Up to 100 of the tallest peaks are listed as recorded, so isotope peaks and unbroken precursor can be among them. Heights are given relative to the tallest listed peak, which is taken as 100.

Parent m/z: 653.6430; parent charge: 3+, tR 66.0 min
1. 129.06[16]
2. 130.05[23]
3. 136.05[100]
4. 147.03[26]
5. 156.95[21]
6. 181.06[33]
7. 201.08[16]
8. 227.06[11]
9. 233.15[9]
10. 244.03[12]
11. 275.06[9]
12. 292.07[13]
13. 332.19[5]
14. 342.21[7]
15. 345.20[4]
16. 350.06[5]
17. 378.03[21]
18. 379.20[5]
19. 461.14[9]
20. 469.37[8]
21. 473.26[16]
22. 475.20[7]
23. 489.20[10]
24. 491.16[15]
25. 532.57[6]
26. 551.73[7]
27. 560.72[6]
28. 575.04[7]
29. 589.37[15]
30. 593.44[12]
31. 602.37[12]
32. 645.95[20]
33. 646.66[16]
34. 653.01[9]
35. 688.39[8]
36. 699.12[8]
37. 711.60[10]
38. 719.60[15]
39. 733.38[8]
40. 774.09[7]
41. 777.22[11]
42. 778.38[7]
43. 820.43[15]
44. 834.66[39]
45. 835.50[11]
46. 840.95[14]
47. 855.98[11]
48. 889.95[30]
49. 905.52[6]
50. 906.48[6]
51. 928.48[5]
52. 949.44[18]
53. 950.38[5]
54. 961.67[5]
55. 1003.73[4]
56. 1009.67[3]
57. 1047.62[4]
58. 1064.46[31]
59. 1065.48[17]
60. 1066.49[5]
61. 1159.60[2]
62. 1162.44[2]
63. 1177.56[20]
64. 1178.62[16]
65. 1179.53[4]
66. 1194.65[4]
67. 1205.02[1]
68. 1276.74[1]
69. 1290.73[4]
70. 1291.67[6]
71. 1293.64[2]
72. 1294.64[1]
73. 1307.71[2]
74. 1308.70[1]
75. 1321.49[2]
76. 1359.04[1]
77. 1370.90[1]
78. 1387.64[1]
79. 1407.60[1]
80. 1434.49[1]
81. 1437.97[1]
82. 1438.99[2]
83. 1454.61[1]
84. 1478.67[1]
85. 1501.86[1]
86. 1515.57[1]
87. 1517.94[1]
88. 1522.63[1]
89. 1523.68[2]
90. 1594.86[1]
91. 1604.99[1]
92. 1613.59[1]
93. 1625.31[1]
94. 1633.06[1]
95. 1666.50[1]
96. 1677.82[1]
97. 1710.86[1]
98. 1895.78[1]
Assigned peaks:
mz,ion
147.03,y1
345.20,y3
733.38,y6
820.43,y7
949.44,y8
475.20,y8^2
1064.46,y9
532.57,y9^2
1177.56,y10
589.37,y10^2
1290.73,y11
645.95,y11^2
719.60,y12^2
777.22,y13^2
834.66,y14^2
292.07,b2
129.06,y1-H2O
130.05,y1-NH3
1159.60,y10-H2O
275.06,b2-NH3
136.05,Y immonium
950.38,y8 M+1
1065.48,y9 M+1
1178.62,y10 M+1
Sequence: YQDDFLLDESECRVVK
Confidence: 0.99
Modified residues: none | Molecular formula: C85H131N21O30S | Theoretical neutral mass: 1957.9091 Da | Mass error: -1.0 ppm | Share of listed intensity explained: 49% | Backbone bonds with an ion: 11 of 15 | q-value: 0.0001 | Protein match: Serine/threonine-protein kinase DCLK1 (Dclk1, Q9JLM8) | Location: 265-280 | Protein's organism: Mus musculus | Order not shown by the fragments: Y1-Q2, E11-R13

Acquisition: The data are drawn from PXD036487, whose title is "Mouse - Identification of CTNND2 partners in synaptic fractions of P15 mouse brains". Material from Mus musculus was analysed. Enzymatic digestion was performed using trypsin. Which instrument and fragmentation? Orbitrap Fusion and HCD. Expect fragment mass errors of up to 0.5 m/z.